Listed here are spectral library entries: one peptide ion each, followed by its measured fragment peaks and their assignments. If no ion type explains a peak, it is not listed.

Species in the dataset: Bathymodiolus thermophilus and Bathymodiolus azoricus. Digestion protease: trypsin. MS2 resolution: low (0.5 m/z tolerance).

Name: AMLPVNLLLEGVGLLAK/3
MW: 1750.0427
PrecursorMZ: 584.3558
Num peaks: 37
203.00 53 b2
218.22 60 y2
316.15 57 b3
331.33 109 y3
393.87 36 y8^2
426.70 90 b8^2
444.39 174 y4
450.54 63 y9^2
483.54 146 b9^2
501.34 309 y5
502.38 34 y5+i
506.84 27 y10^2
512.16 41 b5
547.92 193 b10^2
563.57 52 y11^2
600.48 100 y6
625.76 296 b12^2
626.48 104 b6
654.51 233 b13^2
657.46 394 y7
710.91 289 b14^2
718.67 557 y14^2
721.31 24 b7-H2O
722.34 26 b7-NH3
739.35 152 b7
740.32 29 b7+i
767.49 410 b15^2
775.16 999 y15^2
786.48 219 y8
787.45 48 y8+i
802.78 277 b16^2
852.40 129 b8
899.53 155 y9
900.65 50 y9+i
965.42 61 b9
1151.48 66 b11
1152.49 37 b11+i
Match confidence: 0.99